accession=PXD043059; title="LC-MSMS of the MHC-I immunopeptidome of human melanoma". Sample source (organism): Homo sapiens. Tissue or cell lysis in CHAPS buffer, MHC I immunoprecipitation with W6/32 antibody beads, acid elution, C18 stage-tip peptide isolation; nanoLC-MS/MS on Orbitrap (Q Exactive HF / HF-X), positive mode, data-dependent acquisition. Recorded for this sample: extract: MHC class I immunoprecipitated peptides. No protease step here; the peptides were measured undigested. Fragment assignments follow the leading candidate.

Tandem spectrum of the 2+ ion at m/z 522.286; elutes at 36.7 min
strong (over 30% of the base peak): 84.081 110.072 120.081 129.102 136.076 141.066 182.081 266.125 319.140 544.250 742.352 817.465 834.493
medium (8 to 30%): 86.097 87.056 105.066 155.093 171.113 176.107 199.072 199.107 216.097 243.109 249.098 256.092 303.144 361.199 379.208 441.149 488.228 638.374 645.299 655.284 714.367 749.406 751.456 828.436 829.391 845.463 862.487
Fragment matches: 182.081 y1, 266.125 b2, 379.208 b3, 749.406 b6, 862.487 b7, 249.098 b2-NH3, 361.199 b3-H2O, 845.463 b7-NH3, 834.493 a7, 84.081 imm(K-NH3), 86.097 imm(L/I), 87.056 imm(N), 110.072 imm(H), 136.076 imm(Y)
Putative IDs:
1. HQLKNQLY	0.98
PTMs: none
Calculated monoisotopic mass: 1042.5560 Da
Backbone bonds with an ion: 4 of 7